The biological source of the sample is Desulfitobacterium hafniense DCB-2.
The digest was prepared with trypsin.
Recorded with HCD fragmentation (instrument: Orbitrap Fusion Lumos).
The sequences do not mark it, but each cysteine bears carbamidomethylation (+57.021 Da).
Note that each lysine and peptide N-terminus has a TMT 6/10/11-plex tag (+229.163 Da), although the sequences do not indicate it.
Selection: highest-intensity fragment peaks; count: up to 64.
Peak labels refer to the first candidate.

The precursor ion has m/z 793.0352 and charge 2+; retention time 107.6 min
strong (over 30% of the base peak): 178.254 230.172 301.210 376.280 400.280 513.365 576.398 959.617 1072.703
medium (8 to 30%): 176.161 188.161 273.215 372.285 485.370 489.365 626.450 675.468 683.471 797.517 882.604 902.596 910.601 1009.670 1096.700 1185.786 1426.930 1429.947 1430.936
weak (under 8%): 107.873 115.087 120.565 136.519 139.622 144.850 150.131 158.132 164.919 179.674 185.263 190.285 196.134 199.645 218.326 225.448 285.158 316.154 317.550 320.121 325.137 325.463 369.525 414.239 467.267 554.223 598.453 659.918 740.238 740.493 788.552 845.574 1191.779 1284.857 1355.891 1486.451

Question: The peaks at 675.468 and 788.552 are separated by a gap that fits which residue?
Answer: Subtraction gives 113.084, which matches the residue mass of leucine or isoleucine (L/I) (113.084).

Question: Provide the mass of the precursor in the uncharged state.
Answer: The neutral mass is 1584.056 Da, from (m/z − 1.00728) × 2.

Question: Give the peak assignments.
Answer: y1 at 376.280, y2 at 489.365, y3 at 576.398, y4 at 675.468, y5 at 788.552, y6 at 845.574, y7 at 902.596, y8 at 959.617, y9 at 1072.703, y10 at 1185.786, y11 at 1284.857, b1 at 301.210, b2 at 400.280, b3 at 513.365, b4 at 626.450, b5 at 683.471, b6 at 740.493, b7 at 797.517, b8 at 910.601, b9 at 1009.670, b10 at 1096.700, b11-H2O at 1191.779, a1 at 273.215, a2 at 372.285, a3 at 485.370, a4 at 598.453, a8 at 882.604, internal IGGG at 285.158, cleaved tag at 230.172

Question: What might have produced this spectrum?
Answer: AVIIGGGLVSLK 0.99

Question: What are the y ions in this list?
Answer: y1, y2, y3, y4, y5, y6, y7, y8, y9, y10 and y11.